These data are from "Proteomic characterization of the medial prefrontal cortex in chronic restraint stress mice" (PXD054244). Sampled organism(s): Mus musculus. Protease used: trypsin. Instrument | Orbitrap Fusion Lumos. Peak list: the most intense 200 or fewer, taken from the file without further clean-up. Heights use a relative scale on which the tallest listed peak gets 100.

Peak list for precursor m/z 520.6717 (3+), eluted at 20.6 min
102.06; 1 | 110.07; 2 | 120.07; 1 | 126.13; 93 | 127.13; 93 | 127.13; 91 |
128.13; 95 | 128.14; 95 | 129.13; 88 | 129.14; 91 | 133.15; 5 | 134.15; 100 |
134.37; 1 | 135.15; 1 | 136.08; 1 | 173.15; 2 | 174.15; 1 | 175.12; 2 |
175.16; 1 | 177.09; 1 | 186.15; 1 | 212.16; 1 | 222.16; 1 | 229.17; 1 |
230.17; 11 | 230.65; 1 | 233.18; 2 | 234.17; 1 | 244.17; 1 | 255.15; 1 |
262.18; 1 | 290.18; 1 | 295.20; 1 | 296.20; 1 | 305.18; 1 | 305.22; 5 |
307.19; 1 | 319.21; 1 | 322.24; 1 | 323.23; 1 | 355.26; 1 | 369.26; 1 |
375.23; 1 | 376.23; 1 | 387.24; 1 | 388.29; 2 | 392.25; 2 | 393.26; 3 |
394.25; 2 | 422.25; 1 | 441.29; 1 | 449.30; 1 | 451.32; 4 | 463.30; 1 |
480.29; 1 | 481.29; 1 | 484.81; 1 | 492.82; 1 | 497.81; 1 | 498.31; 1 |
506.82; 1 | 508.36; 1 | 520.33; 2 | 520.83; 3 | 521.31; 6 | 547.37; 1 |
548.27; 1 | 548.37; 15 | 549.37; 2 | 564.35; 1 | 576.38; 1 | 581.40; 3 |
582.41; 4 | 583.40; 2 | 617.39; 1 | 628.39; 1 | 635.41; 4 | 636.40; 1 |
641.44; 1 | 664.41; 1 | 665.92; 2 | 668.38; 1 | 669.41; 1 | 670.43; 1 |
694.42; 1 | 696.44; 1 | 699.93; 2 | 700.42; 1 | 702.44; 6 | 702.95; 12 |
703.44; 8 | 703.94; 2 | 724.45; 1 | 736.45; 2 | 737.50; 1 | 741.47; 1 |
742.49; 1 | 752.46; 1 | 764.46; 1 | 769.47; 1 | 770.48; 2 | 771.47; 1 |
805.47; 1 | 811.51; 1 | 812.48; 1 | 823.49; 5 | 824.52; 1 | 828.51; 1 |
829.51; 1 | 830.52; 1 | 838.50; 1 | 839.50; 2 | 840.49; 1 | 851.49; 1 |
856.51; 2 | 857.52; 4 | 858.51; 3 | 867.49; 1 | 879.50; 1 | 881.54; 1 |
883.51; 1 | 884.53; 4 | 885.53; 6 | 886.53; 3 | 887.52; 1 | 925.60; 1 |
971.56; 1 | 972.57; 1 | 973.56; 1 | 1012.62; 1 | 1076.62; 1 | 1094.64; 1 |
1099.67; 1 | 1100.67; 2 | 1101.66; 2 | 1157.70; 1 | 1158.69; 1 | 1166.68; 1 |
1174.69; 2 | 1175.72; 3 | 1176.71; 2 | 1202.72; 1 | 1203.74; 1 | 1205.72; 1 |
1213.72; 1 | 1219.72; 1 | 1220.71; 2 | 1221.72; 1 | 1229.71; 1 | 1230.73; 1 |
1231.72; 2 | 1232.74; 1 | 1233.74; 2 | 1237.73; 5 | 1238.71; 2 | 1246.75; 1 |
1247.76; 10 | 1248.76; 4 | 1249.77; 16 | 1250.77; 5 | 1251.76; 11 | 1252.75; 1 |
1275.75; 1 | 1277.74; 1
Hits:
  [+304.2071]-K[+304.2071]TSLHPLR [moderate, 80%]
Neutral mass: 1558.993 Da
Ion assignments:
- immonium H, 110.07
- reporter, 126.13
- reporter, 127.13
- reporter, 127.13
- reporter, 128.13
- reporter, 128.14
- reporter, 129.13
- reporter, 129.14
- reporter, 133.15
- reporter, 134.15
- reporter, 135.15
- y1, 175.12
- tag ion, 305.22
- b1++, 369.26
- b3++, 463.30
- b6-NH3++, 628.39
- y5, 635.41
- y7-H2O, 805.47
- y7, 823.49
- b3, 925.60
- b5-NH3, 1158.69
- b5, 1175.72